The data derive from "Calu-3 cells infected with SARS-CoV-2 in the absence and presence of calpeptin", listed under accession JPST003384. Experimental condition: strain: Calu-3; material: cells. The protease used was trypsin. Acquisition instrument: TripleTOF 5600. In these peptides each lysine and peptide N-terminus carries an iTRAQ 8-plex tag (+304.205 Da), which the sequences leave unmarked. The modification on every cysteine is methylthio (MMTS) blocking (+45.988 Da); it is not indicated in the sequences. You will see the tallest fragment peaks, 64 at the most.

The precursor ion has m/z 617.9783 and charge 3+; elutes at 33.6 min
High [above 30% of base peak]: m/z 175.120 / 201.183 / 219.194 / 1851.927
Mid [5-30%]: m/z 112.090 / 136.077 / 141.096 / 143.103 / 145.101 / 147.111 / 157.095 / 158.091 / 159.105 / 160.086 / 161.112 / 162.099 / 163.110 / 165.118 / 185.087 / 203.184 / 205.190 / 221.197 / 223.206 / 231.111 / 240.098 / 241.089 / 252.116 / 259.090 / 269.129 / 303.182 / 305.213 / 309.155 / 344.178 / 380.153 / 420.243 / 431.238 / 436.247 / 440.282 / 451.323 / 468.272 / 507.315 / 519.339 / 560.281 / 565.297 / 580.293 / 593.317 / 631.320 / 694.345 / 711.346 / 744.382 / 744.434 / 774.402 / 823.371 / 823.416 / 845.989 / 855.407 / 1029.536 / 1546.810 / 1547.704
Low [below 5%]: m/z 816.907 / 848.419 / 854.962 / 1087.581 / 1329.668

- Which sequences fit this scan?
  1) MEEEERLAEQQR, probability 99%

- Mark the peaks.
  158.091 [y1-NH3], 175.120 [y1], 303.182 [y2], 305.213 [cleaved tag], 431.238 [y3], 436.247 [b1], 560.281 [y4], 565.297 [b2], 631.320 [y5], 694.345 [b3], 711.346 [b9 2+], 823.371 [b4], 1029.536 [y8], 1851.927 [p]

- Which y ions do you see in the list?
  y1, y2, y3, y4, y5 and y8.